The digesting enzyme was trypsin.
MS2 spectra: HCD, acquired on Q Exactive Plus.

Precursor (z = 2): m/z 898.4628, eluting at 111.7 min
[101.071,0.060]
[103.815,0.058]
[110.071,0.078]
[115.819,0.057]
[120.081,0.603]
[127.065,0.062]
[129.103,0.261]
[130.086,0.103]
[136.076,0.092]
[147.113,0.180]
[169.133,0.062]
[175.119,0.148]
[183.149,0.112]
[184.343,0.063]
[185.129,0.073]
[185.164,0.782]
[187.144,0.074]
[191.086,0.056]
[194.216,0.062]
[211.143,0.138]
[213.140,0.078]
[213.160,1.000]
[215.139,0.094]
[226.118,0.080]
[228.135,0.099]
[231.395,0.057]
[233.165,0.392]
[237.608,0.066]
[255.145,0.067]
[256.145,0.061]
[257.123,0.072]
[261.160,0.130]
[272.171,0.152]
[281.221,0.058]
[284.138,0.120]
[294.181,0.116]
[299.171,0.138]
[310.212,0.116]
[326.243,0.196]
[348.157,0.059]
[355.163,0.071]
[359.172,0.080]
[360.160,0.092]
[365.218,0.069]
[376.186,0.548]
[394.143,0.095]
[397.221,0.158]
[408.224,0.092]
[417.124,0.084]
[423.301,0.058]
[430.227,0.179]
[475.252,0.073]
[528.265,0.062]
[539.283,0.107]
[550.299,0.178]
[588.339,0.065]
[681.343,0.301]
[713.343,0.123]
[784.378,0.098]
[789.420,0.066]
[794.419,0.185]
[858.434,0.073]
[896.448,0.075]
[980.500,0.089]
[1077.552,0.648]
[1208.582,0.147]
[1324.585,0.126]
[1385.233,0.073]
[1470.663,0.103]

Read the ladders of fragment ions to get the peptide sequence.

The precursor sits at m/z 898.4628 with charge 2+, so the neutral mass is 1794.911 Da.

y series, read from the C-terminus, beginning at water plus a proton (19.018):
y1 147.113: +128.095 = K
y2 294.181: +147.068 = F
y3 365.218: +71.037 = A
y5 550.299: +185.081 = perhaps A + N, or G + Q (order unknown)
y6 681.343: +131.044 = M
y7 794.419: +113.076 = L/I
y8 980.500: +186.081 = W
y9 1077.552: +97.052 = P
y10 1208.582: +131.030 = M
Spacing between the final y ion and MH+: 587.34 = a gap that this step does not resolve

From a start of one proton (1.007), the b ions read from the N-terminal end:
b2 213.160: +212.153 = perhaps L/I + V (order unknown)
b3 326.243: +113.083 = L/I
b5 588.339: +262.096 = perhaps D + F, or M + M (order unknown)

That gives [gap 212.153]L[gap 262.096]MPWLM[gap 185.081]AFK; these steps do not settle the rest. I and L are not distinguished.

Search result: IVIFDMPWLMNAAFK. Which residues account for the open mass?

212.153: IV, 212.152 by calculation
262.096: FD, 262.095 by calculation
185.081: NA, 185.080 by calculation
Whole peptide: calculated 1794.920 Da, measured 1794.911.

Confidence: 90%
Peak identities: 147.11 y1 +K, 294.18 y2 +F, 365.22 y3 +A, 550.30 y5 +NA, 681.34 y6 +M, 794.42 y7 +L, 980.50 y8 +W, 1077.55 y9 +P, 539.28 y9^2, 1208.58 y10 +M, 213.16 b2 +IV, 326.24 b3 +I, 588.34 b5 +FD, 129.10 y1-H2O, 130.09 y1-NH3, 185.16 a2, 233.17 internal-IF-CO, 256.15 internal-PW-CO, 257.12 internal-NAA, 261.16 internal-IF, 284.14 internal-PW, 359.17 internal-LMN, 376.19 internal-IFD, 394.14 internal-FDM, 397.22 internal-PWL, 475.25 internal-VIFD, 528.27 internal-MPWL, 713.34 internal-PWLMNA, 120.08 imm F